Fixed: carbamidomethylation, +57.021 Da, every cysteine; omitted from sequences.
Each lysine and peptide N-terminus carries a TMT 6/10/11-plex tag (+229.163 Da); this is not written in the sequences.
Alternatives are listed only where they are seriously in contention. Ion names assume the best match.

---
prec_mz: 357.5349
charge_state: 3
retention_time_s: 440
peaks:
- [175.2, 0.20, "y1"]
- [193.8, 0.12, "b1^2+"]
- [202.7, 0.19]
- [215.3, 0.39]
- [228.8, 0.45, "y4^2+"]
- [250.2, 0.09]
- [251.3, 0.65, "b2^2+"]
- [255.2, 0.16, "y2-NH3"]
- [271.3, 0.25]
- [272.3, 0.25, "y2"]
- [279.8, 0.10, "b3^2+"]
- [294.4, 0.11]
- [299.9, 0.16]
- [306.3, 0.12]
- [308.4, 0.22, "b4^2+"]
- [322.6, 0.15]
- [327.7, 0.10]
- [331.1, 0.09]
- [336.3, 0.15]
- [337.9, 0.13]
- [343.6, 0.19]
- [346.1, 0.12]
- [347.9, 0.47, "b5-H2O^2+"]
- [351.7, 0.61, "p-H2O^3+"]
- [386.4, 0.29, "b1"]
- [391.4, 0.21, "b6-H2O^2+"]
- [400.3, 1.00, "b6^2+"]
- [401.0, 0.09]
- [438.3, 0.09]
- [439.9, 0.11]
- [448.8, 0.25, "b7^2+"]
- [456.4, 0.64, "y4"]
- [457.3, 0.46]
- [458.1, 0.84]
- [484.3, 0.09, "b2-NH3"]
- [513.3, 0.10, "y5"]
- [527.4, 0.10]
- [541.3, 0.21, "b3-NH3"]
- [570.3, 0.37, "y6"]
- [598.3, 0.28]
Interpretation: RDGGPSPR
Reliability: 99%
Error: -0.3 ppm
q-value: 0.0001
Stretches of unproven order: P5-S6

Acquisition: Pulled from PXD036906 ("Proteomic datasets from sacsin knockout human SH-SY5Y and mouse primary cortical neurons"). Organism(s): Mus musculus. The study asks how loss of sacsin, the protein mutated in the inherited cerebellar ataxia ARSACS, causes cellular deficits. Sacsin knockout and wild type human SH-SY5Y cells and mouse primary cortical neurons were profiled by proteome, phosphoproteome, kinome and surfaceome analyses. The single run here is a TMT-multiplexed primary neuron proteome search result that combines both genotypes. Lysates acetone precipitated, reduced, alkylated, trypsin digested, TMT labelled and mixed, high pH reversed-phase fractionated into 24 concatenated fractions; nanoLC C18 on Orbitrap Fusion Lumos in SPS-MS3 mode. The proteins underwent trypsin digestion. The technique used to fragment the peptides was CID. Fragment tolerance: 0.5 m/z.